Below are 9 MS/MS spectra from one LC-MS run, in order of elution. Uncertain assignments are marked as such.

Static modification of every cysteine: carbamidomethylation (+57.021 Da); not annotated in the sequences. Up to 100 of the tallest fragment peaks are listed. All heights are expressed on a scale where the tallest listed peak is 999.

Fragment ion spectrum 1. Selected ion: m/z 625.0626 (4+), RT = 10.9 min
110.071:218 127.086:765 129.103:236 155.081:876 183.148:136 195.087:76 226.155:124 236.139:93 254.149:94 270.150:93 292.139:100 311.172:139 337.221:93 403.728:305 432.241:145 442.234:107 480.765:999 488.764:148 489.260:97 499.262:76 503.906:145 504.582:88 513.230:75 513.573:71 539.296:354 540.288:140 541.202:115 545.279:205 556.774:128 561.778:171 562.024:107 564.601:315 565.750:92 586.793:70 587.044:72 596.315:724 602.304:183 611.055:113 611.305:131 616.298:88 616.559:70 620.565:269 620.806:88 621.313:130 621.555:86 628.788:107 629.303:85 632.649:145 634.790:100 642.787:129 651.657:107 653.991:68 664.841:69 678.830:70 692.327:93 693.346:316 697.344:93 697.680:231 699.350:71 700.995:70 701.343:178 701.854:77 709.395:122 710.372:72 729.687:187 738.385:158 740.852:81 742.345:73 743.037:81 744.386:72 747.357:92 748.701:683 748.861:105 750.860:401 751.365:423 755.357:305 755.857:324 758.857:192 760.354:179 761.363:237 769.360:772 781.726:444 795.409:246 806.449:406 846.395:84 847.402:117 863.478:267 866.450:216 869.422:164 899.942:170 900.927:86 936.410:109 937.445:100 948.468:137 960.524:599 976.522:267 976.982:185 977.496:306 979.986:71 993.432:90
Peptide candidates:
  GPVGPHGPP[+15.9949]GKDGSSGHPGPIGPP[+15.9949]GPR (65%)
  none of these (35%)
Marked peaks: 480.765 -> y10++, 155.081 -> b2, 769.360 -> b17++, 127.086 -> a2, 596.315 -> y6, 748.701 -> y24+++, 960.524 -> y10, 781.726 -> y25+++, 751.365 -> y16++ 13C, 806.449 -> y8, 750.860 -> y16++, 539.296 -> y5, 693.346 -> y15++, 564.601 -> b19+++, 403.728 -> y8++, 620.565 -> parent-H2O++++, 863.478 -> y9, 110.071 -> Imm-H, 545.279 -> b6, 729.687 -> y23+++, 976.982 -> y21++, 602.304 -> b7, 760.354 -> b17-H2O++, 561.778 -> y24++++, 899.942 -> y19++, 869.422 -> b10, 632.649 -> y20+++, 432.241 -> y9++, 311.172 -> b4, 948.468 -> y20++, 621.313 -> y13++, 556.774 -> b12++, 226.155 -> a3, 709.395 -> y7, 442.234 -> y4, 562.024 -> y24++++ 13C, 651.657 -> y21+++, 292.139 -> GPH internal, 254.149 -> b3, 236.139 -> b3-H2O, 270.150 -> y5++, 697.344 -> y22+++, 692.327 -> b16-NH3++, 620.806 -> parent-NH3++++, 846.395 -> b19++, 195.087 -> HG internal, 499.262 -> b11++, 742.345 -> y16-NH3++, 979.986 -> b22++, 699.350 -> b8, 664.841 -> y14++

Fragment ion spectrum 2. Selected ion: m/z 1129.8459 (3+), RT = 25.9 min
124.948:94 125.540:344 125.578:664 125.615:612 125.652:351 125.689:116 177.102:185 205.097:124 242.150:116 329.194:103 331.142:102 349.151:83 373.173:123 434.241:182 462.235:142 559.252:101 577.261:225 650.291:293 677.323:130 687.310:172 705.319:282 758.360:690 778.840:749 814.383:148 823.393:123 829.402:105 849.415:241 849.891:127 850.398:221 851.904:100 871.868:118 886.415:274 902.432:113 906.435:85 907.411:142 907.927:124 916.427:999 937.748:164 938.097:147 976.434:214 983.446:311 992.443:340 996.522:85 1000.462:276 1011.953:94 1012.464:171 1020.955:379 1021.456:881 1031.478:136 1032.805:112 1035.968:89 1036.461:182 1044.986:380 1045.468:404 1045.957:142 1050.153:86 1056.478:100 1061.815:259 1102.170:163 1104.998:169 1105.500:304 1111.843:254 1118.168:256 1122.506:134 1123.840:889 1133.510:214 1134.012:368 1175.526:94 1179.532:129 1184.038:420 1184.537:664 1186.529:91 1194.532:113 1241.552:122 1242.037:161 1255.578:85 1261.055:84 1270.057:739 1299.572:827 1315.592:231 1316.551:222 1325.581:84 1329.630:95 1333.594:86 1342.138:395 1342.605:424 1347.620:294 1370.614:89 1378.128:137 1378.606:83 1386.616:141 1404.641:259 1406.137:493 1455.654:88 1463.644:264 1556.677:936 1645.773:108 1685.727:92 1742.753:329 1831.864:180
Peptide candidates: unassigned

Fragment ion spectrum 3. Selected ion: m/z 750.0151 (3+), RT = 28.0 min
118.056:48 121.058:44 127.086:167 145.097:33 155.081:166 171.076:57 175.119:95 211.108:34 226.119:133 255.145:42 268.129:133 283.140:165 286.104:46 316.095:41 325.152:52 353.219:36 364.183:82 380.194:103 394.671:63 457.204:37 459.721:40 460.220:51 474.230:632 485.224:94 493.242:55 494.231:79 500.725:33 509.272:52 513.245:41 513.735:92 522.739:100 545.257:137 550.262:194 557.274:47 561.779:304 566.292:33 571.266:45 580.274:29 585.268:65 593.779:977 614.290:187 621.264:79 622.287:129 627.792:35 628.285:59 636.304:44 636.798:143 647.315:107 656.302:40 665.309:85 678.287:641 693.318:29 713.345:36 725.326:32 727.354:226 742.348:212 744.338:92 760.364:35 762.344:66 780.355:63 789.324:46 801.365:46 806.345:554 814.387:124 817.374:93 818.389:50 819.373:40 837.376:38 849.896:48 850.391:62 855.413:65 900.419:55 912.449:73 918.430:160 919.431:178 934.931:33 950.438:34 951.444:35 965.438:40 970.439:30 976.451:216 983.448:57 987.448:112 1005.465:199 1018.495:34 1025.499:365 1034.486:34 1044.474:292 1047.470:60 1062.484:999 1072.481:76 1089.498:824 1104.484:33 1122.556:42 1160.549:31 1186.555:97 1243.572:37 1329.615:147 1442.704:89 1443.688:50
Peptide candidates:
  GPAGPP[+15.9949]GPP[+15.9949]GTSGPP[+15.9949]GLQGM[+15.9949]P[+15.9949]GER (65%)
  PGAGPP[+15.9949]GPP[+15.9949]GTSGPP[+15.9949]GLQGM[+15.9949]P[+15.9949]GER (10%)
  none of these (25%)
The order of two neighbouring residues is in doubt.
Marked peaks for the leading candidate: 1062.484 -> b13, 593.779 -> y11++, 1089.498 -> y10, 678.287 -> y6, 474.230 -> y4, 806.345 -> y7, 1025.499 -> y10-CH4SO, 561.779 -> y11-CH4SO++, 1044.474 -> b13-H2O, 976.451 -> y9, 742.348 -> b9-H2O, 1005.465 -> b12, 550.262 -> b7, 614.290 -> y6-CH4SO, 919.431 -> y8, 127.086 -> a2, 155.081 -> b2, 283.140 -> b4, 918.430 -> b11, 1329.615 -> b16, 545.257 -> y10++, 226.119 -> b3, 268.129 -> GPP[+15.9949] internal, 622.287 -> y12++, 987.448 -> b12-H2O, 647.315 -> b8, 380.194 -> b5, 1186.555 -> y11, 175.119 -> y1, 744.338 -> parent-NH3+++, 1442.704 -> b17, 621.264 -> y5, 1072.481 -> y10-NH3, 912.449 -> y9-CH4SO, 585.268 -> y11-NH3++, 394.671 -> y7-H2O++, 850.391 -> y17++ 13C, 171.076 -> P[+15.9949]G internal, 983.448 -> y20++, 493.242 -> b6, 900.419 -> b11-H2O, 325.152 -> GPP[+15.9949]G internal, 509.272 -> PP[+15.9949]GLQ internal, 460.220 -> y8++, 849.896 -> y17++, 801.365 -> y16++, 789.324 -> y7-NH3, 255.145 -> a4, 1122.556 -> y11-CH4SO, 1243.572 -> y12, 457.204 -> y4-NH3, 760.364 -> b9, 211.108 -> PP[+15.9949] internal, 1034.486 -> a13, 566.292 -> PP[+15.9949]GLQG internal, 934.931 -> y19++

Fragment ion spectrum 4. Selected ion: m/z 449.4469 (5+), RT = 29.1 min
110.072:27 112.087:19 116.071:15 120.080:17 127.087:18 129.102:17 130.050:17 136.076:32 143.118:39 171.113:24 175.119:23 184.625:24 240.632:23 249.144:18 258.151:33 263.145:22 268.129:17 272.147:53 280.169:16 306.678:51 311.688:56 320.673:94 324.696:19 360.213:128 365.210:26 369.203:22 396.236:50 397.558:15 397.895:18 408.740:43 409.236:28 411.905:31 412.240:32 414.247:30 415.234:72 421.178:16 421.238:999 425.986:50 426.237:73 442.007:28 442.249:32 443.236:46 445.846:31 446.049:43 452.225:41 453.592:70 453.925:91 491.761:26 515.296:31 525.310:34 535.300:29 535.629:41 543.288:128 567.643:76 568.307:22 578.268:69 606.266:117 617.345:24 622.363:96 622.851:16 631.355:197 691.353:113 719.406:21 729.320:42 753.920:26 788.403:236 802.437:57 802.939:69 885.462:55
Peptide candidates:
  RKEEPPSLRPAPPPIS[-18.0106]GGGYR (85%)
  none of these (15%)
Marked peaks: 421.238 -> b11+++, 788.403 -> y8, 631.355 -> b11++, 543.288 -> b4, 691.353 -> y7, 622.363 -> PSLRPA internal, 320.673 -> b5++, 453.925 -> b12+++ 13C, 567.643 -> y17+++, 453.592 -> b12+++, 802.939 -> y16++ 13C, 578.268 -> y6, 802.437 -> y16++, 885.462 -> y9, 272.147 -> b4++, 396.236 -> b3-H2O, 443.236 -> y9++, 446.049 -> parent-NH3^5, 452.225 -> y4, 136.076 -> Imm-Y, 515.296 -> a4, 445.846 -> parent-H2O^5, 414.247 -> b3, 535.300 -> y16+++, 753.920 -> y15++, 491.761 -> y10++, 365.210 -> b9+++, 175.119 -> y1, 263.145 -> b4-H2O++, 369.203 -> b6++, 719.406 -> b13-H2O++, 112.087 -> Imm-R-NH3, 397.895 -> b10+++ 13C, 622.851 -> b11-NH3++, 397.558 -> b10+++

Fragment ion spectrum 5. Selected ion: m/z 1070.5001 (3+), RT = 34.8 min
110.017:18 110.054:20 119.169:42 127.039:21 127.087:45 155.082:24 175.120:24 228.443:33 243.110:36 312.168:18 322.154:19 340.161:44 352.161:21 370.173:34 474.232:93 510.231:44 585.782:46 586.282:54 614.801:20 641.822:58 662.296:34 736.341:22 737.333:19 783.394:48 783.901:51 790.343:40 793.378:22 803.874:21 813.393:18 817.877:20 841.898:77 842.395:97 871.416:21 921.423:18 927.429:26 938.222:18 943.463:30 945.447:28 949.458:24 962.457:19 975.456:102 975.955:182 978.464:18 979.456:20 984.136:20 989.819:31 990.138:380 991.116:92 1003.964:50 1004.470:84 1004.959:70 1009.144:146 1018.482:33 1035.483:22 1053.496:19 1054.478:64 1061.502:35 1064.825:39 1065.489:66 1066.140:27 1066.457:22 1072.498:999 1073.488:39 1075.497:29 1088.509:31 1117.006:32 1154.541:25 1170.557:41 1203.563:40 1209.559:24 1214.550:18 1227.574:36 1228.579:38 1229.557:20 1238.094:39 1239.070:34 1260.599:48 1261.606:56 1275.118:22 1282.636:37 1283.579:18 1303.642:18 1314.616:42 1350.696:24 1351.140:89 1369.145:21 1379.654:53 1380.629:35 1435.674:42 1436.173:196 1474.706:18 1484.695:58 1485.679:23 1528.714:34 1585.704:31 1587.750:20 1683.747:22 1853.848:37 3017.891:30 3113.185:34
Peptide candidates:
  GGAGPP[+15.9949]GPEGGKGPAGPP[+15.9949]GPP[+15.9949]GTSGPP[+15.9949]GLQGMP[+15.9949]GER (35%)
  none of these (65%)
Marked peaks: 975.955 -> y20++ 13C, 975.456 -> y20++, 842.395 -> y17++ 13C, 474.232 -> y4, 1004.470 -> y21++ 13C, 841.898 -> y17++, 1261.606 -> b16 13C, 586.282 -> y11++ 13C, 1003.964 -> y21++, 1260.599 -> b16, 585.782 -> y11++, 340.161 -> b5, 510.231 -> b7, 1435.674 -> y31++, 1314.616 -> y13, 1170.557 -> y11, 790.343 -> y7, 1203.563 -> b15, 1073.488 -> y10, 1064.825 -> parent-NH3+++, 1228.579 -> y27-H2O++, 243.110 -> b4, 1227.574 -> y12, 662.296 -> y6, 1117.006 -> b27-NH3++, 1585.704 -> y16, 175.120 -> y1, 1209.559 -> y12-H2O, 1035.483 -> b13, 793.378 -> y16++, 803.874 -> b20-H2O++, 322.154 -> b5-H2O, 312.168 -> a5, 978.464 -> b12

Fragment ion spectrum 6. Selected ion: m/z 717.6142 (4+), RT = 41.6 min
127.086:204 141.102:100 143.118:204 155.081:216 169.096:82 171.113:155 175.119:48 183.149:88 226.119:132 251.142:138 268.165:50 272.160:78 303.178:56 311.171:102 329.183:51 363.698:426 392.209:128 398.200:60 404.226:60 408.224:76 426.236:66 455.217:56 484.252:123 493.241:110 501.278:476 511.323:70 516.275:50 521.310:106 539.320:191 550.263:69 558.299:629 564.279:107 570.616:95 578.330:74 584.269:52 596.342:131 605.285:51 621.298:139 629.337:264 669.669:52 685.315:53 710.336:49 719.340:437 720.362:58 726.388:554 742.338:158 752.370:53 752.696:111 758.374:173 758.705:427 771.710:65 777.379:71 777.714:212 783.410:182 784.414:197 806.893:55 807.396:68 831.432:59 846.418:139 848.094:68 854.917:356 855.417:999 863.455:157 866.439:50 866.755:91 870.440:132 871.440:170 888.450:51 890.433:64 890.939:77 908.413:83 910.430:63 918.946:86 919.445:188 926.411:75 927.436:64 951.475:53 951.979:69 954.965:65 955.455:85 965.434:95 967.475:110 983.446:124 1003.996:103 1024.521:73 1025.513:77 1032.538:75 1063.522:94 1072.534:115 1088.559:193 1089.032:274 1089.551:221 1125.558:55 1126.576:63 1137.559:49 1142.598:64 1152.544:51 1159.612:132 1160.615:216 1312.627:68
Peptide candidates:
  GLTGPIGPP[+15.9949]GPAGAPGDKGETGPSGPAGPTGAR (70%)
  none of these (30%)
Marked peaks: 558.299 -> y6, 726.388 -> y8, 501.278 -> y5, 363.698 -> y8++, 854.917 -> y19++, 629.337 -> y7, 155.081 -> GP internal, 127.086 -> GP-CO internal, 143.118 -> a2, 539.320 -> b6, 919.445 -> y21++ 13C, 783.410 -> y9, 863.455 -> b10, 171.113 -> b2, 251.142 -> y5++, 1159.612 -> b14, 870.440 -> y10, 226.119 -> GPA internal, 596.342 -> b7, 392.209 -> y9++, 484.252 -> y11++, 493.241 -> PP[+15.9949]GPAG internal, 521.310 -> b6-H2O, 311.171 -> b4-H2O, 141.102 -> PA-CO internal, 918.946 -> y21++, 169.096 -> PA internal, 272.160 -> b3, 890.939 -> y20++ 13C, 408.224 -> b5-H2O, 578.330 -> b7-H2O, 1024.521 -> y12, 511.323 -> a6, 426.236 -> b5, 890.433 -> y20++, 910.430 -> y21-NH3++, 398.200 -> PGDK internal, 404.226 -> y4, 720.362 -> y16++, 303.178 -> y3, 1125.558 -> y13, 584.269 -> PGDKGE internal, 329.183 -> b4, 268.165 -> GPI internal, 175.119 -> y1

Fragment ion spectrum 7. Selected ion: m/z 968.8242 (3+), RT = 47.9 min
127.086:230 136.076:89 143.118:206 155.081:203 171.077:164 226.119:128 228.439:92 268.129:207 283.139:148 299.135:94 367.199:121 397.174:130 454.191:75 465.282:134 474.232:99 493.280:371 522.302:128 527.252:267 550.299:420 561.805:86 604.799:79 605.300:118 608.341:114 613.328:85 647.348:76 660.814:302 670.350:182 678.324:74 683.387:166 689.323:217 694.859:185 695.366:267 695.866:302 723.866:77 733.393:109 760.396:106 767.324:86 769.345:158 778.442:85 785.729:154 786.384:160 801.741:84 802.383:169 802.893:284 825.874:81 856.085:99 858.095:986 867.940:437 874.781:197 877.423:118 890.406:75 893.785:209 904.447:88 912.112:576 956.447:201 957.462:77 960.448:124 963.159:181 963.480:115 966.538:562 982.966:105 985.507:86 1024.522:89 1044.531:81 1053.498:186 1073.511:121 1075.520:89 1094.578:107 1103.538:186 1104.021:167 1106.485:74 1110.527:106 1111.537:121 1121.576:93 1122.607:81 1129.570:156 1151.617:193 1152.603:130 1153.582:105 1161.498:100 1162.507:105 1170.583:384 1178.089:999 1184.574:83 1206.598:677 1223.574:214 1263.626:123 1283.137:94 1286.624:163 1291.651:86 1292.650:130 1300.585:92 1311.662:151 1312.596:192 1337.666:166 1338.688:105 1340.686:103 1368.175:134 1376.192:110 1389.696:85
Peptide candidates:
  GPAGPIGPP[+15.9949]GPAGQPGDKGEGGAP[+15.9949]GLP[+15.9949]GIAGPR (65%)
  none of these (35%)
Marked peaks: 1178.089 -> y26++, 1206.598 -> y27++, 966.538 -> y10, 867.940 -> y19++, 550.299 -> b7, 1170.583 -> b14, 493.280 -> b6, 127.086 -> a2, 893.785 -> y30+++, 268.129 -> GPP[+15.9949] internal, 155.081 -> b2, 1151.617 -> y13, 963.159 -> parent-NH3+++, 1337.666 -> y15, 683.387 -> y7, 1129.570 -> y25++, 1311.662 -> y29++, 283.139 -> b4, 465.282 -> a6, 522.302 -> a7, 226.119 -> b3, 1263.626 -> y14-NH3, 1111.537 -> b26++, 877.423 -> b20++, 733.393 -> y16++, 1094.578 -> y12, 760.396 -> b9, 1153.582 -> b14-NH3, 299.135 -> GGAP[+15.9949] internal, 1024.522 -> b13-H2O, 985.507 -> b12, 1044.531 -> y23++, 647.348 -> b8

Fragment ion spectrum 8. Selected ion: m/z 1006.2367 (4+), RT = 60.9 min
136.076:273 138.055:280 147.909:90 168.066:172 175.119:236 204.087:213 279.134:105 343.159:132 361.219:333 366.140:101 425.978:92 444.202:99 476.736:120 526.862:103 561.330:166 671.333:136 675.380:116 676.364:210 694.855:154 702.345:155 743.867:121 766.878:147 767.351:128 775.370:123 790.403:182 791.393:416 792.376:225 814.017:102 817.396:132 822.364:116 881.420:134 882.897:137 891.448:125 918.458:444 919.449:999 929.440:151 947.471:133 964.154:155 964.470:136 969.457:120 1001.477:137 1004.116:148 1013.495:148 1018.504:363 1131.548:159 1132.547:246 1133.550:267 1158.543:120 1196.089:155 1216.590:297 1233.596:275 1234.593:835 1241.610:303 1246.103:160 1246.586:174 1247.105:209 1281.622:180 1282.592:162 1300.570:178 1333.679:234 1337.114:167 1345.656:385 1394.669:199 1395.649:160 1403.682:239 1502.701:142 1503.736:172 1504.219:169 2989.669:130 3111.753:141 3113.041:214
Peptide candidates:
  GDSPASSKPVSINYQTEIDKPSQMQVTDVQDN[+0.9840]SISVR (85%)
  none of these (15%)
Marked peaks: 919.449 -> y8, 1234.593 -> y11, 791.393 -> y7, 1018.504 -> y9, 361.219 -> y3, 1216.590 -> y11-H2O, 136.076 -> Imm-Y, 1133.550 -> y10, 1403.682 -> b14, 175.119 -> y1, 1333.679 -> y12, 676.364 -> y6, 1394.669 -> b26++, 561.330 -> y5, 1246.103 -> y22++, 702.345 -> b14++, 929.440 -> b18-NH3++, 1013.495 -> b11, 1502.701 -> b28++, 1001.477 -> y9-NH3, 881.420 -> b17++

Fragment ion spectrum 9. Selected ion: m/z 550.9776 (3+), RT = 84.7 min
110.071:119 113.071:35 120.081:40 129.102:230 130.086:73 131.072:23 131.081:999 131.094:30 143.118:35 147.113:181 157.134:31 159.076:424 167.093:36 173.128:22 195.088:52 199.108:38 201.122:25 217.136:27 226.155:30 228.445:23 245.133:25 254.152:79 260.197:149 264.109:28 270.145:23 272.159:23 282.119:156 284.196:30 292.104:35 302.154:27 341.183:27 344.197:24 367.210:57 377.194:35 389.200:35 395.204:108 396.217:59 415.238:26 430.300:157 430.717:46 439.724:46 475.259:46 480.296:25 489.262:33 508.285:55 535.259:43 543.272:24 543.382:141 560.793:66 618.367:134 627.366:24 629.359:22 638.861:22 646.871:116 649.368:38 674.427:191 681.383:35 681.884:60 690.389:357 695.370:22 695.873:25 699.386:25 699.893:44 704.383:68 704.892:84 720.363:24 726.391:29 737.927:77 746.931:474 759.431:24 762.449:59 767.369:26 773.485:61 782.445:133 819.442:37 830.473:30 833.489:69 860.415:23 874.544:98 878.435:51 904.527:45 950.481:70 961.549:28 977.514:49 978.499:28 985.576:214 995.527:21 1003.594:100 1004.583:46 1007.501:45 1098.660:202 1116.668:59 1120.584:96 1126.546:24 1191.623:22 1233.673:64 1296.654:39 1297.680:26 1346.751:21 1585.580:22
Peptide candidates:
  SALS[-18.0106]GHLETVMLGLLK (40%)
  SALSGHLE[-18.0106]TVMLGLLK (25%)
  none of these (35%)
Same sequence; the site is what is uncertain.
Marked peaks for the leading candidate: 131.081 -> a2, 746.931 -> y14++, 159.076 -> b2, 690.389 -> y13++, 129.102 -> y1-H2O, 985.576 -> y9-H2O, 1098.660 -> y10-H2O, 674.427 -> y6, 147.113 -> y1, 430.300 -> y4, 260.197 -> y2, 543.382 -> y5, 618.367 -> y11-H2O++, 782.445 -> y15++, 110.071 -> Imm-H, 646.871 -> y12-H2O++, 1003.594 -> y9, 874.544 -> y8, 254.152 -> b3-H2O, 737.927 -> y14-H2O++, 130.086 -> y1-NH3, 773.485 -> y7, 681.884 -> y13-NH3++, 1116.668 -> y10, 195.088 -> GH internal, 878.435 -> b9, 977.514 -> b10, 430.717 -> b9-H2O++, 439.724 -> b9++, 535.259 -> b6, 167.093 -> GH-CO internal, 389.200 -> b8++, 377.194 -> LS[-18.0106]GH internal, 681.383 -> y13-H2O++, 489.262 -> b10++, 284.196 -> LGL internal, 264.109 -> S[-18.0106]GH internal, 302.154 -> MLG internal, 217.136 -> ML-CO internal, 341.183 -> b4, 415.238 -> MLGL internal, 201.122 -> TV internal, 245.133 -> ML internal, 627.366 -> y11++, 344.197 -> VML internal, 272.159 -> b3, 860.415 -> b9-H2O, 173.128 -> TV-CO internal

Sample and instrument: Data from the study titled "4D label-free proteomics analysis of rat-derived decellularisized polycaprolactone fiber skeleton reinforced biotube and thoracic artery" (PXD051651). Sample organism: Rattus norvegicus. The sample: material: decellularized polycaprolactone fiber reinforced biotube. Protein cleavage by trypsin. Run on Orbitrap Fusion, fragmented with HCD.